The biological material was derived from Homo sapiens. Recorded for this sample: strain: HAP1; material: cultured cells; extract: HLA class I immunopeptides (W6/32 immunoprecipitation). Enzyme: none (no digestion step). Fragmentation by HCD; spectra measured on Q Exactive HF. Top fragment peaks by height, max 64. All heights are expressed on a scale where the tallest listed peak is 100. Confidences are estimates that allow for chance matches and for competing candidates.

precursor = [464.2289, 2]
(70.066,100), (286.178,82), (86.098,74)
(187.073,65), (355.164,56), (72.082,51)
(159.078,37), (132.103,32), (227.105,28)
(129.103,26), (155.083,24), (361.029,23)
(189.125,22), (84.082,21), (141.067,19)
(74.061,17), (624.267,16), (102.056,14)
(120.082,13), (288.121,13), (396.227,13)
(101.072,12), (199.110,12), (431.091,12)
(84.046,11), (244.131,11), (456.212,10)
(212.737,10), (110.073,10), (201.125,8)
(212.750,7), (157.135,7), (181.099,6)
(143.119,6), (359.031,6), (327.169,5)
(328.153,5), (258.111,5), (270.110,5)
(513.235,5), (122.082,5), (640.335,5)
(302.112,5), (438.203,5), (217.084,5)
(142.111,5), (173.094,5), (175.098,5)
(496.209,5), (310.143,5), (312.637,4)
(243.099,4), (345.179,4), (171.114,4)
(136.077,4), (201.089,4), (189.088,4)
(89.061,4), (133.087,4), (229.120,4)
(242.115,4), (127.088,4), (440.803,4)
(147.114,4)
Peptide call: GETPEQPGL
Assignment confidence: confident
Competing matches: -
Elemental formula: C39H62N10O16
Mass error: +9.4 ppm
Neutral mass: 926.443 Da
Marked peaks: y1 (132.103), y2 (189.125), y3 (286.178), y6 (640.335), b2 (187.073), b3 (288.121), y2-H2O (171.114), y4-H2O (396.227), b3-H2O (270.110), b5-H2O (496.209), b6-H2O (624.267), a2 (159.078), internal-PG-CO (127.088), internal-PG (155.083), internal-TP-H2O (181.099), internal-TP (199.110), internal-PE (227.105), internal-EQ (258.111), internal-ETP-H2O (310.143), internal-ETP (328.153), internal-PEQ (355.164), internal-TPEQ (456.212), immonium P (70.066), immonium T (74.061), immonium E-H2O (84.046), immonium L/I (86.098), immonium Q (101.072), immonium E (102.056)